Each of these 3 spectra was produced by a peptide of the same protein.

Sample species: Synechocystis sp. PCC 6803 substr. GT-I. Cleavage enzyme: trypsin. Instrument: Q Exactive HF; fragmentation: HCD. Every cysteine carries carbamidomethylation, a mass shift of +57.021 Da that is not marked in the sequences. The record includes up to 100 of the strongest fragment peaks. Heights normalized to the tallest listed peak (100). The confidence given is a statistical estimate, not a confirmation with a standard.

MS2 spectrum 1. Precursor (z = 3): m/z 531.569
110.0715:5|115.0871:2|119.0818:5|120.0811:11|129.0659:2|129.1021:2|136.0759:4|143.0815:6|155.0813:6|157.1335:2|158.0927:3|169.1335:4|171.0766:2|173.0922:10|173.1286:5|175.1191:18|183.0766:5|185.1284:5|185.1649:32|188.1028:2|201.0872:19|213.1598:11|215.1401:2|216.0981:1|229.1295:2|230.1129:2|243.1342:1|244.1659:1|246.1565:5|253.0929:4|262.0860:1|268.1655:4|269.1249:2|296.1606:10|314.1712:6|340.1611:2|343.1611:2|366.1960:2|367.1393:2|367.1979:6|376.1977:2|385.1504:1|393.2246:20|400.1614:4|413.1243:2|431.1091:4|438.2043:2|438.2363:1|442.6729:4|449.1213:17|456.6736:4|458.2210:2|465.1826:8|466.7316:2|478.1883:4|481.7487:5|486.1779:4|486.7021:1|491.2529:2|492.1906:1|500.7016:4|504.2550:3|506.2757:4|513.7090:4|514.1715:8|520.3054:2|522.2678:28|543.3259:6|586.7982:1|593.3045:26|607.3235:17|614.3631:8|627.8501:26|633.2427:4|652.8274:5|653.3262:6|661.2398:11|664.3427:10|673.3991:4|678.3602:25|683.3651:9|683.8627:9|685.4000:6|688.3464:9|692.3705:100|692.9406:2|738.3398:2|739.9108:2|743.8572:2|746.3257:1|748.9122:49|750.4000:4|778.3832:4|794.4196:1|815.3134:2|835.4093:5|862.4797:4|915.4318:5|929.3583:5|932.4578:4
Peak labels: 522.2678 = y4, 593.3045 = y5, 393.2246 = y3, 175.1191 = y1, 661.2398 = b5, 120.0811 = imm(F), 664.3427 = y6, 465.1826 = b8++, 514.1715 = b4, 929.3583 = b8, 246.1565 = y2, 915.4318 = y9-NH3, 110.0715 = imm(H), 835.4093 = y8, 400.1614 = DHF internal, 633.2427 = a5, 932.4578 = y9, 456.6736 = b8-NH3++, 778.3832 = y7, 500.7016 = b9++, 486.1779 = a4, 504.2550 = y4-H2O, 158.0927 = y1-NH3, 815.3134 = b7, 413.1243 = CDH internal, 269.1249 = PGN internal, 466.7316 = y9++, 229.1295 = y2-NH3, 458.2210 = y9-NH3++, 340.1611 = PGNA internal, 376.1977 = y3-NH3, 492.1906 = b9-NH3++, 746.3257 = y13++, 262.0860 = b2
Proposed peptide: TCDHFPGNAAEFAR
Reliability: secure

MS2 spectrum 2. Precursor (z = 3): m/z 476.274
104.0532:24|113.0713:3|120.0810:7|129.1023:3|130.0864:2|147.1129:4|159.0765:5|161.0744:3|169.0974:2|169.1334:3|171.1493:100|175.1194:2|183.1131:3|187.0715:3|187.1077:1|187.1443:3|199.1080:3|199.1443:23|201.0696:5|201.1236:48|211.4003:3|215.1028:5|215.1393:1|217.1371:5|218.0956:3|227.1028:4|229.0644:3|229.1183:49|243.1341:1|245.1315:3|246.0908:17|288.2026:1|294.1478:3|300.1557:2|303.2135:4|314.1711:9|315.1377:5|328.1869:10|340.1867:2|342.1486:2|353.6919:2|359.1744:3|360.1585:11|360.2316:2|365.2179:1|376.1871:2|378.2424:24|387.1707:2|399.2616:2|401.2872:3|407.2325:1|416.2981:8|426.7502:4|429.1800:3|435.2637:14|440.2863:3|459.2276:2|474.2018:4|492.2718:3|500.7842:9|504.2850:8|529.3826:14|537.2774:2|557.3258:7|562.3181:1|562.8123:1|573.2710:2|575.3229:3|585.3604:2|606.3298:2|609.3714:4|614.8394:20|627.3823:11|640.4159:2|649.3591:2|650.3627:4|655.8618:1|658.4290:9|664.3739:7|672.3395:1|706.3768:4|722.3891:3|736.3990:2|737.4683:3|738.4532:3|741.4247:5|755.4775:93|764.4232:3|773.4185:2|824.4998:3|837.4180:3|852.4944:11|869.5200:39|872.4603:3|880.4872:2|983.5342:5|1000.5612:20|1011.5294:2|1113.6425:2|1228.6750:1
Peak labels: 171.1493 = a2, 755.4775 = y6, 229.1183 = DL internal, 201.1236 = DL-CO internal, 869.5200 = y7, 378.2424 = y6++, 104.0532 = imm(M), 199.1443 = b2, 614.8394 = y10++, 1000.5612 = y8, 246.0908 = MN internal, 435.2637 = y7++, 529.3826 = y4, 360.1585 = DLM internal, 852.4944 = y7-NH3, 328.1869 = VDL internal, 314.1711 = b3, 658.4290 = y5, 500.7842 = y8++, 416.2981 = y3, 664.3739 = y11++, 557.3258 = y9++, 215.1028 = VD internal, 217.1371 = LM-CO internal, 983.5342 = y8-NH3, 227.1028 = PE internal, 303.2135 = y2, 474.2018 = DLMN internal, 609.3714 = PEILR internal, 426.7502 = y7-NH3++, 147.1129 = y1, 218.0956 = MN-CO internal, 245.1315 = LM internal, 359.1744 = LMN internal, 738.4532 = y6-NH3, 199.1080 = PE-CO internal, 129.1023 = y1-H2O, 737.4683 = y6-H2O, 492.2718 = y8-NH3++, 606.3298 = y10-NH3++, 130.0864 = y1-NH3, 640.4159 = y5-H2O, 459.2276 = VDLM internal, 340.1867 = PEI internal, 1113.6425 = y9, 215.1393 = EI-CO internal, 243.1341 = EI internal, 187.1077 = VD-CO internal, 655.8618 = y11-NH3++, 1228.6750 = y10, 672.3395 = b6
Proposed peptide: VVDLMNPEILRK
Reliability: secure

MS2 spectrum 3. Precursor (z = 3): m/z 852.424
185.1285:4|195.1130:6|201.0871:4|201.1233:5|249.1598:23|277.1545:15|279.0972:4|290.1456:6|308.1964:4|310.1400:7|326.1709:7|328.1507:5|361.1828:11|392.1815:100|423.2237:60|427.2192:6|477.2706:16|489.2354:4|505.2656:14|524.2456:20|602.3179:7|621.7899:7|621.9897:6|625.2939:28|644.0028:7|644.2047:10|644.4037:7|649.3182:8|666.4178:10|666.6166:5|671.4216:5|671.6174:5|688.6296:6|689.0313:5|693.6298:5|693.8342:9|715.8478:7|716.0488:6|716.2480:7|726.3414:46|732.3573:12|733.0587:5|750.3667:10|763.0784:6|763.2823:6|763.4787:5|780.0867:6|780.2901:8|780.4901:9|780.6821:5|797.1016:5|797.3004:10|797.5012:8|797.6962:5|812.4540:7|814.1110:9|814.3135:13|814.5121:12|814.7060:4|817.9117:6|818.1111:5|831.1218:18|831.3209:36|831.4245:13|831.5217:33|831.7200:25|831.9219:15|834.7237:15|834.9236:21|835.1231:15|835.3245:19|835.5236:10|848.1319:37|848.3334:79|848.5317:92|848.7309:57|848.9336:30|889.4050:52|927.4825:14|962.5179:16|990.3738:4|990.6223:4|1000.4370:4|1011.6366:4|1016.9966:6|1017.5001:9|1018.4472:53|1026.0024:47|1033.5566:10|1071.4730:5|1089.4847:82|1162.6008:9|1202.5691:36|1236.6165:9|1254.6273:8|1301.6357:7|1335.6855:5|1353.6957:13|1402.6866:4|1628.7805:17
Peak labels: 392.1815 = b3, 1089.4847 = y9, 423.2237 = DLPP internal, 1018.4472 = y8, 889.4050 = y7, 1026.0024 = y18++, 726.3414 = y6, 1202.5691 = y10, 625.2939 = y5, 249.1598 = a2, 524.2456 = y4, 1628.7805 = y14, 477.2706 = a4, 277.1545 = b2, 505.2656 = b4, 927.4825 = b8, 1353.6957 = b12, 361.1828 = y3, 1236.6165 = b11-H2O, 1017.5001 = y18-H2O++ M+1, 649.3182 = PPLDPE internal, 1254.6273 = b11, 326.1709 = DLP internal, 310.1400 = PET-H2O internal, 1301.6357 = y11, 812.4540 = b7, 602.3179 = b5, 195.1130 = PP internal, 1016.9966 = y18-H2O++, 290.1456 = y2, 427.2192 = PETV internal, 328.1507 = PET internal, 1071.4730 = y9-H2O, 1335.6855 = b12-H2O, 201.1233 = TV internal, 201.0871 = AE internal, 1000.4370 = y8-H2O, 308.1964 = LPP internal, 1402.6866 = y12, 279.0972 = YD internal, 185.1285 = IA internal, 489.2354 = YDLP internal
Proposed peptide: LYDLPPLDPETVIAEYTTYADR
Reliability: secure

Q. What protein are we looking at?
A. Adenylosuccinate synthetase (purA, P73290).

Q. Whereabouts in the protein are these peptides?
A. VVDLMNPEILRK (148-159), LYDLPPLDPETVIAEYTTYADR (175-196), TCDHFPGNAAEFAR (353-366).

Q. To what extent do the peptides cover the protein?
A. Together they cover 48 out of 444 residues (11%).